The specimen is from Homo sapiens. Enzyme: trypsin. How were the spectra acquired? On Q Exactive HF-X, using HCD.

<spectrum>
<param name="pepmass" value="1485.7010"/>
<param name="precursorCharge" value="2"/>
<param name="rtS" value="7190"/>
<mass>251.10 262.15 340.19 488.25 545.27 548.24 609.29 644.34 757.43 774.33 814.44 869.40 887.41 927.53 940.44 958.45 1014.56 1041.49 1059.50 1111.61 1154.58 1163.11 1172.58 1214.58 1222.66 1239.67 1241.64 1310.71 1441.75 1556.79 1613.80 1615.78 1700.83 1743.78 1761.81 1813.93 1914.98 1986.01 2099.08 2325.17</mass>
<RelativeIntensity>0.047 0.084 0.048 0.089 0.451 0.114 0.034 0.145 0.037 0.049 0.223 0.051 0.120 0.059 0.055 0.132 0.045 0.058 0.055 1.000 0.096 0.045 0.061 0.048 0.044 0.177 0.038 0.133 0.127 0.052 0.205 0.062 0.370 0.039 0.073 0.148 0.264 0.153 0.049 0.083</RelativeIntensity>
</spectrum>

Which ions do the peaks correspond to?
b2 at 251.10, y2 at 262.15, internal PEL at 340.19, y4 at 488.25, y5 at 545.27, b5-H3PO4 at 548.24, y6 at 644.34, y7 at 757.43, b7-H3PO4 at 774.33, y8 at 814.44, b8-H3PO4 at 887.41, y9 at 927.53, b9-H3PO4 at 958.45, y10 at 1014.56, b10-H3PO4 at 1059.50, y11 at 1111.61, y23-NH3++ at 1154.58, y23++ at 1163.11, b11-H3PO4 at 1172.58, y12 at 1239.67, y13 at 1310.71, y14 at 1441.75, y15 at 1556.79, y16 at 1613.80, y17 at 1700.83, b17-H3PO4 at 1761.81, y18 at 1813.93, y19 at 1914.98, y20 at 1986.01, y21 at 2099.08, y23 at 2325.17

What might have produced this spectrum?
SYVS[+79.9663]EPELATLSGDMAQPSLGLVGPESR
Chance of being right: 0.95
Not ruled out: S[+79.9663]YVSEPELATLSGDMAQPSLGLVGPESR 0.05
The fragments leave the site open.

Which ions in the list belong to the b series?
b2.